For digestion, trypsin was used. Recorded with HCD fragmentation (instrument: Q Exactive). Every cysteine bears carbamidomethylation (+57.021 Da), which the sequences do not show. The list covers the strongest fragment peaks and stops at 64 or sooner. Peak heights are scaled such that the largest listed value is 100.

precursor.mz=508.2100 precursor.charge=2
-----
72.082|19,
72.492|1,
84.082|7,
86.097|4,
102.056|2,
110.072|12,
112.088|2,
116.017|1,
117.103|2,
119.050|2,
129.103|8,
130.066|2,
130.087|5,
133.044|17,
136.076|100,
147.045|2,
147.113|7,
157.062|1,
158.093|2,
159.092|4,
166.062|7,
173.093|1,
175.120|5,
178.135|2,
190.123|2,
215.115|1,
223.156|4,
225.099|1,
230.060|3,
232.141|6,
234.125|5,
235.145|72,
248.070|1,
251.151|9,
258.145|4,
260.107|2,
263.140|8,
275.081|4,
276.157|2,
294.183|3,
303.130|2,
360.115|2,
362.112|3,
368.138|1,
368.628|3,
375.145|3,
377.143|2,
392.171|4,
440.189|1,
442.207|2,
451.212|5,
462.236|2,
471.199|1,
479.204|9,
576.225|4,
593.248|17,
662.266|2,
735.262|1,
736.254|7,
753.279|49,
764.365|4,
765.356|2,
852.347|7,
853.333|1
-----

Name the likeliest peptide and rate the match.
YVCNSCGR (high)

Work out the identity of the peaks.
175.120	y1
232.141	y2
392.171	y3
479.204	y4
593.248	y5
753.279	y6
377.143	y6++
852.347	y7
263.140	b2
158.093	y1-NH3
215.115	y2-NH3
375.145	y3-NH3
576.225	y5-NH3
735.262	y6-H2O
736.254	y6-NH3
368.138	y6-H2O++
368.628	y6-NH3++
235.145	a2
230.060	internal SC-H2O
248.070	internal SC
260.107	internal VC
275.081	internal CN
362.112	internal CNS
72.082	imm(V)
112.088	imm(R-NH3)
133.044	imm(C(cam))
136.076	imm(Y)

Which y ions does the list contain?
y1, y2, y3, y4, y5, y6 and y7.

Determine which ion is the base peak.
The ion observed at m/z 136.076 is imm(Y). It represents the immonium ion of tyrosine.

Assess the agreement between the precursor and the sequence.
A theoretical m/z of 508.2078 puts the error at +4.2 ppm.

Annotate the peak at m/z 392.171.
Assignment for m/z 392.171: y3, i.e. the last 3 residues (CGR), charge 1+.